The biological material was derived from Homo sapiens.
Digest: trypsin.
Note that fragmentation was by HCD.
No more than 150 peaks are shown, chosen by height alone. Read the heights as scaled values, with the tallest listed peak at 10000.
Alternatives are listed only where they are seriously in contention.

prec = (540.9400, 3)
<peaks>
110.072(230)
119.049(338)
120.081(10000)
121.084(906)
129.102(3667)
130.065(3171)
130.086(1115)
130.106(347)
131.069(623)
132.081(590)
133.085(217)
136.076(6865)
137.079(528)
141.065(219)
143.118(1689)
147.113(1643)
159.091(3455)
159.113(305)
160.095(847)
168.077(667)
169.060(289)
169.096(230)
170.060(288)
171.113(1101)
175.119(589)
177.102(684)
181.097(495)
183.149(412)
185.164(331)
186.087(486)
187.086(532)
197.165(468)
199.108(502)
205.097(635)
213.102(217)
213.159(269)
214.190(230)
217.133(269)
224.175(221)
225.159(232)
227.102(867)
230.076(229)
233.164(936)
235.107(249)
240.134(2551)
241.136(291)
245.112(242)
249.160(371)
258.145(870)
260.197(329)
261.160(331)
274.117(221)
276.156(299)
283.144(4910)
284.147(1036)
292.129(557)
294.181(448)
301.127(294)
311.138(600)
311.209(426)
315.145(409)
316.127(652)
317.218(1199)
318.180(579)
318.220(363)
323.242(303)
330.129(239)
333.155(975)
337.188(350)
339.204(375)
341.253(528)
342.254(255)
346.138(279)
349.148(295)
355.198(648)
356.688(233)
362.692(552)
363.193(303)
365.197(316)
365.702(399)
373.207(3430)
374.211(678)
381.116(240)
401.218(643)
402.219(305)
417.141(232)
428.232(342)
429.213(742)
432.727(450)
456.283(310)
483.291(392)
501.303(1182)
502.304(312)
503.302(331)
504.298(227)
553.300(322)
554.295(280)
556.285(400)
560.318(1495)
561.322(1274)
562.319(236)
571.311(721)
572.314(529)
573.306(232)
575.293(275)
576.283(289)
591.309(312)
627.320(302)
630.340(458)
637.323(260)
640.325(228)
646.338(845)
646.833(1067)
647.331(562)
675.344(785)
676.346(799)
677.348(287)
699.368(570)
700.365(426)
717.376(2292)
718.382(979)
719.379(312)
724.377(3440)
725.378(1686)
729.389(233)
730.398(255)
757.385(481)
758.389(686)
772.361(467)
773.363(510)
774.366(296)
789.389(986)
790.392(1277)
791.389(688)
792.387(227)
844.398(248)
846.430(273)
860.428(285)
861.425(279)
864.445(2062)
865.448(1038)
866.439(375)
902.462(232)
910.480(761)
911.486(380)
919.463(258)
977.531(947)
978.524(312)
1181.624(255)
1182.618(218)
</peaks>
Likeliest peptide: FYQGFLFSEKPEK picked at isotope +1
How sure: 0.90
Monoisotopic mass: 1618.8031 Da
Bond coverage: 10 of 12
Source protein: DNA-dependent protein kinase catalytic subunit (PRKDC, P78527)
Residues: 1961-1973
Observed mass: 1619.798 Da (M+1 peak)
Peak labels: 147.11 [y1], 276.16 [y2], 373.21 [y3], 501.30 [y4], 630.34 [y5], 717.38 [y6], 864.45 [y7], 432.73 [y7++], 977.53 [y8], 1181.62 [y10], 591.31 [y10++], 311.14 [b2], 129.10 [y1-H2O], 130.09 [y1-NH3], 258.15 [y2-H2O], 355.20 [y3-H2O], 483.29 [y4-H2O], 699.37 [y6-H2O], 846.43 [y7-H2O], 554.30 [y9-NH3++], 646.34 [y11-H2O++], 646.83 [y11-NH3++], 283.14 [a2], 177.10 [int. GF-CO], 186.09 [int. QG], 199.11 [int. PE-CO], 205.10 [int. GF], 227.10 [int. PE], 233.16 [int. FL-CO], 235.11 [int. FS], 261.16 [int. FL], 292.13 [int. YQ], 318.18 [int. GFL], 333.16 [int. QGF], 349.15 [int. YQG], 120.08 [Imm-F], 136.08 [Imm-Y], 121.08 [Imm-F isotope], 130.11 [y1-H2O isotope], 137.08 [Imm-Y isotope], 284.15 [a2 isotope], 374.21 [y3 isotope], 502.30 [y4 isotope], 647.33 [y11-NH3++ isotope], 700.37 [y6-H2O isotope], 718.38 [y6 isotope], 719.38 [y6 2nd isotope], 865.45 [y7 isotope], 1182.62 [y10 isotope]